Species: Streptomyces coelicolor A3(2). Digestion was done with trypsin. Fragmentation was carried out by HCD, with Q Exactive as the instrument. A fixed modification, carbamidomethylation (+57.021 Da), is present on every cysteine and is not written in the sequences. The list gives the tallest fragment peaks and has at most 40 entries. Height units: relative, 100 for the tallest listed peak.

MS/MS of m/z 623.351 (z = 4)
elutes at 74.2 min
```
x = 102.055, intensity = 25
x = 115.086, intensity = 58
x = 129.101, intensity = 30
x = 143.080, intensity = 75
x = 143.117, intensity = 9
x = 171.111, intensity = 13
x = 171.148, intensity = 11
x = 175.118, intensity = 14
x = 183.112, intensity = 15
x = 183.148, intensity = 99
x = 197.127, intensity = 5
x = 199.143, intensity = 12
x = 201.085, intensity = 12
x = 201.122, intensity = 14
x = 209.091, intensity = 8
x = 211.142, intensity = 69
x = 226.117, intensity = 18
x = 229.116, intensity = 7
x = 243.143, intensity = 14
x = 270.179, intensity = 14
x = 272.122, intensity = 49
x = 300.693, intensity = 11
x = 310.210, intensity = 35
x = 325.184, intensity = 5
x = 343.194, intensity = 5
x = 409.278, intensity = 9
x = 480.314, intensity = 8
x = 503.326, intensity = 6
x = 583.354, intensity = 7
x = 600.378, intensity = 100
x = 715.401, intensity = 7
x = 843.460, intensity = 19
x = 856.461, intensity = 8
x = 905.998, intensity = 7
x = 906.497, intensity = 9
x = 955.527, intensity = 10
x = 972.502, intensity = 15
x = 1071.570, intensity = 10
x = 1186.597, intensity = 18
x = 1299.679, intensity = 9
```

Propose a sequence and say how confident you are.
AAEVPIVVAVNKIDVEGADPTKVR (0.99)

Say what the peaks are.
y1 +R = 175.118, y4 +TKV = 503.326, y5 +P = 600.378, y5^2+ = 300.693, y6 +D = 715.401, y8 +GA = 843.460, y9 +E = 972.502, y10 +V = 1071.570, y11 +D = 1186.597, y12 +I = 1299.679, y16^2+ = 856.461, y17^2+ +V = 905.998, y18^2+ +V = 955.527, b2 +AA = 143.080, b3 +E = 272.122, y5-NH3 = 583.354, a2 = 115.086, internal VA-CO = 143.117, internal VA = 171.111, internal VV-CO = 171.148, internal PI-CO = 183.148, internal VP = 197.127, internal VV = 199.143, internal AE = 201.085, internal EV-CO = 201.122, internal PI = 211.142, internal EV = 229.116, internal NK = 243.143, internal VVA = 270.179, internal VPI = 310.210, internal VPIV = 409.278, internal PIVVA = 480.314, immonium E = 102.055, y17^2+ isotope = 906.497

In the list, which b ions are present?
b2 and b3.

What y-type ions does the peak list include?
y1, y4, y5, y6, y8, y9, y10, y11, y12, y16, y17 and y18.

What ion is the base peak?
It is y5 at m/z 600.378: the last 5 residues (PTKVR), charge 1+.

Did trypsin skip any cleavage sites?
Yes; the enzyme missed 2, after K12 and K22.